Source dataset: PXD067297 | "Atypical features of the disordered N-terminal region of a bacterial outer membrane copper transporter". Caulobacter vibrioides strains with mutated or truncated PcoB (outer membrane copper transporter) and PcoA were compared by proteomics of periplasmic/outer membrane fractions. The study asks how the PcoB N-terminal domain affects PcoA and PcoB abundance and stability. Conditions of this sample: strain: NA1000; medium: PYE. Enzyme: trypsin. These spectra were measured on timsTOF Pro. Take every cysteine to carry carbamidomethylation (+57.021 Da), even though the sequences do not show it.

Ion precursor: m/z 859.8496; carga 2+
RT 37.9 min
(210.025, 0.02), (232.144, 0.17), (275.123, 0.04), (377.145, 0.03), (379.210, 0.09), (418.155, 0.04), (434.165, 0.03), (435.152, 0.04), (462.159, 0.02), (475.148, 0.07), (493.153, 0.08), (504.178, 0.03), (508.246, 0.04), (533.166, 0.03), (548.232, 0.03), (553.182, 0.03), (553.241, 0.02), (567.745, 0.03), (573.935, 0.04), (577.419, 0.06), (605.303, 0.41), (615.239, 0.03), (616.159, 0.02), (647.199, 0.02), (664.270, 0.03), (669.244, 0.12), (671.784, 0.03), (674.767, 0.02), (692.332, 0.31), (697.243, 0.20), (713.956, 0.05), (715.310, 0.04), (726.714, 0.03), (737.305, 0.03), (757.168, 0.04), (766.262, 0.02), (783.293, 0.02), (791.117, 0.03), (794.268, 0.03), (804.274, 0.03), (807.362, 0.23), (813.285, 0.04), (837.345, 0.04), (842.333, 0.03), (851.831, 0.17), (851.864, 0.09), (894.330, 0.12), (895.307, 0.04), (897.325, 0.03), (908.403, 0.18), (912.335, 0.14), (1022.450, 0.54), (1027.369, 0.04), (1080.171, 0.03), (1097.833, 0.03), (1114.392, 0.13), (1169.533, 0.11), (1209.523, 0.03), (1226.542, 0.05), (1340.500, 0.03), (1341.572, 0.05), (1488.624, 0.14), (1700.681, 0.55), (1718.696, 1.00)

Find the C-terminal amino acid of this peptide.
It is arginine (R).

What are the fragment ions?
mz,ion
232.144,y2 +GR
379.210,y3 +F
508.246,y4 +E
605.303,y5 +P
692.332,y6 +S
807.362,y7 +D
908.403,y8 +T
1022.450,y9 +N
1169.533,y10 +F
1226.542,y11 +G
1341.572,y12 +D
1488.624,y13 +F
493.153,b4
697.243,b6 +GF
912.335,b8 +NT
1027.369,b9 +D
1114.392,b10 +S
1340.500,b12 +PE
1209.523,y11-NH3
475.148,b4-H2O
794.268,b7-NH3
894.330,b8-H2O
895.307,b8-NH3
1718.696,prec
418.155,int. NTDS
434.165,int. DGFN
435.152,int. DFDG

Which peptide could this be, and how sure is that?
  N(deam)DFDGFNTDSPEFGR | confident, 98%

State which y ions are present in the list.
y2, y3, y4, y5, y6, y7, y8, y9, y10, y11, y12 and y13.

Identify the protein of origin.
Vitamin B12 receptor (CCNA_01826, A0A0H3C7I0), residues 258 to 272.

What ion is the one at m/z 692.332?
m/z 692.332, ion y6, the last 6 residues (SPEFGR), charge 1+.

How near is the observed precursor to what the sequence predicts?
We calculate m/z 859.8501, so the error is -0.6 ppm.